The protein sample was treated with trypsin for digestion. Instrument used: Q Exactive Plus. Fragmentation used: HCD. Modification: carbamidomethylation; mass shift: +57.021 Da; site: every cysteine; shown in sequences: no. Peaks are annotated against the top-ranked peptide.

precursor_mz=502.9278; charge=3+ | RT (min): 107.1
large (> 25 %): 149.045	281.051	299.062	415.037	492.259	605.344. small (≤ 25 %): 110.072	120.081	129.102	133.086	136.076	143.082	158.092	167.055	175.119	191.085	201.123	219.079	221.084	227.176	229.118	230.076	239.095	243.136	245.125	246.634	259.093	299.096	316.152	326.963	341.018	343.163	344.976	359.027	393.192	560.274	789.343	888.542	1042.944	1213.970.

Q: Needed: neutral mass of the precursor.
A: 1505.762 Da, obtained as 3 × (m/z − 1.00728).

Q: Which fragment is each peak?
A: y1-NH3 at 158.09, y1 at 175.12, a2 at 201.12, b2 at 229.12, y2-NH3 at 245.13, y4^2 at 246.63, b3 at 316.15, int IND at 343.16, y3 at 393.19, y4 at 492.26, b5 at 560.27, y5 at 605.34, b7 at 789.34

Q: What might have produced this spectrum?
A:
1. LDSMINDLLVMSR - 0.99

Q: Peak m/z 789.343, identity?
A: For m/z 789.343, the assignment is b7: the first 7 residues (LDSMIND), charge 1+.

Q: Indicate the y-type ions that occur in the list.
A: y1, y3, y4 and y5.

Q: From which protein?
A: Sensor protein CpxA (cpxA, P0AE84), residues 284 to 296.